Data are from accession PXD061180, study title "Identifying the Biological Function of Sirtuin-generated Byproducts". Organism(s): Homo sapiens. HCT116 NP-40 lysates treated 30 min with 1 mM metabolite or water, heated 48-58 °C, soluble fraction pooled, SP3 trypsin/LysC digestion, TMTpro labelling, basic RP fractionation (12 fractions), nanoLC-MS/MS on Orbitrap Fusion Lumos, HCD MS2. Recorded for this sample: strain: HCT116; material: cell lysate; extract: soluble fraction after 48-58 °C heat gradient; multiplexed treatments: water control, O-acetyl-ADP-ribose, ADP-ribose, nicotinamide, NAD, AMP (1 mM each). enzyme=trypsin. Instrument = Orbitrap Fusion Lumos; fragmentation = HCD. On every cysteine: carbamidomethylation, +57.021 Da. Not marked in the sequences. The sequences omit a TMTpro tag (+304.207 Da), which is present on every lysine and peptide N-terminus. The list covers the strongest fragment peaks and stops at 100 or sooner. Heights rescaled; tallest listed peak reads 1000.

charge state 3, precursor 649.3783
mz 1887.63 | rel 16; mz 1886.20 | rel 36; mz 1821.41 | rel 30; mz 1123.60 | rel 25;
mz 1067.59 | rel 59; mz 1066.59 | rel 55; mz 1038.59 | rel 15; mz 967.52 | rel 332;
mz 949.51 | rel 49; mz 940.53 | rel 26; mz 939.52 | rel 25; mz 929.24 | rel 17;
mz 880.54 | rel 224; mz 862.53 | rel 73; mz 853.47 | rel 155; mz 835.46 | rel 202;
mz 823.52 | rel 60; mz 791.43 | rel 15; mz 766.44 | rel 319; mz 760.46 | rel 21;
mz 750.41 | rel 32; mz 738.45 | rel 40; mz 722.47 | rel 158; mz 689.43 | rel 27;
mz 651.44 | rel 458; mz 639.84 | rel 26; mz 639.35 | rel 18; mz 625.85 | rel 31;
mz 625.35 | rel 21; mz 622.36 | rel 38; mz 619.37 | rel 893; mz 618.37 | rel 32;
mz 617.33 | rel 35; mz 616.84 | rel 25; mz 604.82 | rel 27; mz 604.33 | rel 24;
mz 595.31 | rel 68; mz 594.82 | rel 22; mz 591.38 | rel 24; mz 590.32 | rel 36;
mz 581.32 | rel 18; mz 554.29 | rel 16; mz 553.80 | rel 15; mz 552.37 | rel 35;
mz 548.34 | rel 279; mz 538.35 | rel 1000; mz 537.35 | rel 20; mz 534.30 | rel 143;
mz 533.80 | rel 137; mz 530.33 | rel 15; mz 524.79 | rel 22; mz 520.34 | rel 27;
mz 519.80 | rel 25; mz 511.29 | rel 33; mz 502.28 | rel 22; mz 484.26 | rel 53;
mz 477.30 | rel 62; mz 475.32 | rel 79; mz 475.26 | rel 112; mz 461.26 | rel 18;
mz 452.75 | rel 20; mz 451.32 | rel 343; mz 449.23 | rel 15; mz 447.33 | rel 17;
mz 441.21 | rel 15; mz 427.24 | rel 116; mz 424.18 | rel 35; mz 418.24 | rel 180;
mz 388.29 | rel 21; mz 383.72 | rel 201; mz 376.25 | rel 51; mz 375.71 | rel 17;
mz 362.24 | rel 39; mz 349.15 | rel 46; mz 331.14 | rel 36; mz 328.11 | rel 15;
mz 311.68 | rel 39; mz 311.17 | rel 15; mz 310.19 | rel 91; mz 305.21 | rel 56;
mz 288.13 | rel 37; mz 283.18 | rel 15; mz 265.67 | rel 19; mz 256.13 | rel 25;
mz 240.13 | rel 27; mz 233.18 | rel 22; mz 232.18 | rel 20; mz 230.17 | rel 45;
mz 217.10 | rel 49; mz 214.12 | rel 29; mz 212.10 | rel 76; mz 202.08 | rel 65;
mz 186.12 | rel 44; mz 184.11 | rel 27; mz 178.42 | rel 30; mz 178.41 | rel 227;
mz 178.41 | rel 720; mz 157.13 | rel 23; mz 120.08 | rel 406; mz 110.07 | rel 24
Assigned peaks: 451.32 = y1 +K, 538.35 = y2 +S, 651.44 = y3 +I, 722.47 = y4 +A, 823.52 = y5 +T, 880.54 = y6 +G, 376.25 = b1 +A, 477.30 = b2 +T, 548.34 = b3 +A, 619.37 = b4 +A, 766.44 = b5 +F, 853.47 = b6 +S, 967.52 = b7 +N, 1066.59 = b8 +V, 1123.60 = b9 +G, 862.53 = y6-H2O, 530.33 = b3-H2O, 835.46 = b6-H2O, 949.51 = b7-H2O, 520.34 = a3, 591.38 = a4, 738.45 = a5, 939.52 = a7, 1038.59 = a8, 186.12 = int(NV-CO), 202.08 = int(SN), 214.12 = int(NV), 331.14 = int(FSN-H2O), 349.15 = int(FSN), 120.08 = imm F, 305.21 = whole tag, 940.53 = a7 isotope, 1067.59 = b8 isotope
Call: ATAAFSNVGTAISK (99%)
Mods: only the fixed ones
Formula: C74[13C]14H146N18[15N]4O26
Mass error: +0.1 ppm
Cleavages seen: 13 of 13
Taxon: Homo sapiens
Observed mass: 1945.113 Da
Order not fixed by the main ion series: none